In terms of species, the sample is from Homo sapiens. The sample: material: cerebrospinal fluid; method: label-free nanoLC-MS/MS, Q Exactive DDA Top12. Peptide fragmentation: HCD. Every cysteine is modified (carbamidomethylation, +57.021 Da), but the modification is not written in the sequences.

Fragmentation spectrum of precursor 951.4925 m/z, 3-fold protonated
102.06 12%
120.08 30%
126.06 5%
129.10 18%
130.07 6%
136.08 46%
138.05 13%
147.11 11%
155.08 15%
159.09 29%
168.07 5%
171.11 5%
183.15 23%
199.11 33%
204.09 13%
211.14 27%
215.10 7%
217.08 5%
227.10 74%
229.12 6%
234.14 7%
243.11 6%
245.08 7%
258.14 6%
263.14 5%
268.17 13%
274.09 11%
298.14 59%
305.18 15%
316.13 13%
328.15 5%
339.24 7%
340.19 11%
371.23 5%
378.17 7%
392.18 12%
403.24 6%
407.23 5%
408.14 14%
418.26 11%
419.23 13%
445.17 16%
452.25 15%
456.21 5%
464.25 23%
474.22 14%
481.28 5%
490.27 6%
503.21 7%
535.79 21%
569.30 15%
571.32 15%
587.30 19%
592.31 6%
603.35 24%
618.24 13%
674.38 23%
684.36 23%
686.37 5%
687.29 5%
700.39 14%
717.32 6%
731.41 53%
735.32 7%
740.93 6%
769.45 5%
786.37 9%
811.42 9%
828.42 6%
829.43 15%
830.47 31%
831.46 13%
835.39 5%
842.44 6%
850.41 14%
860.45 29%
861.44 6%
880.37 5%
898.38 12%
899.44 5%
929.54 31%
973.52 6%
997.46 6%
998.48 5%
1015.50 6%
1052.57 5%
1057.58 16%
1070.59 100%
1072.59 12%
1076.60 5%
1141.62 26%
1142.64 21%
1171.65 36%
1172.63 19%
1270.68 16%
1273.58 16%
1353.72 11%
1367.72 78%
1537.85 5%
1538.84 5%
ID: TDSGLILEWEEVIPEAPLEGPLGPYK - very high
Modifications: none
Molecular formula: C132H202N28O42
Precursor mass error: +0.9 ppm
Intensity explained: 62%
Backbone bonds with an ion: 18 of 25
Species: Homo sapiens
Residues the ladder does not order: T1-D2, S3-L5, V12-I13, P21-L22, P24-Y25
Labelled peaks: 102.06 E immonium | 129.10 y1-H2O | 136.08 Y immonium | 147.11 y1 | 155.08 int. GP | 159.09 W immonium | 171.11 int. GL | 183.15 int. IP-CO | 199.11 int. PE-CO | 211.14 int. IP | 217.08 b2 | 227.10 int. PE | 229.12 int. EV | 258.14 int. SGL | 268.17 int. GPL | 298.14 int. PEA | 316.13 int. EW | 340.19 int. IPE | 371.23 int. SGLI | 407.23 y3 | 445.17 int. EWE | 456.21 b5-H2O | 464.25 y4 | 474.22 b5 | 535.79 y10^2 | 569.30 b6-H2O | 571.32 y11^2 | 587.30 b6 | 674.38 y6 | 684.36 y13^2 | 700.39 b7 | 731.41 y7 | 811.42 b8-H2O | 829.43 b8 | 842.44 y8-H2O | 860.45 y8 | 973.52 y9 | 1015.50 b9 | 1052.57 y10-H2O | 1070.59 y10 | 1141.62 y11 | 1270.68 y12 | 1273.58 b11 | 1367.72 y13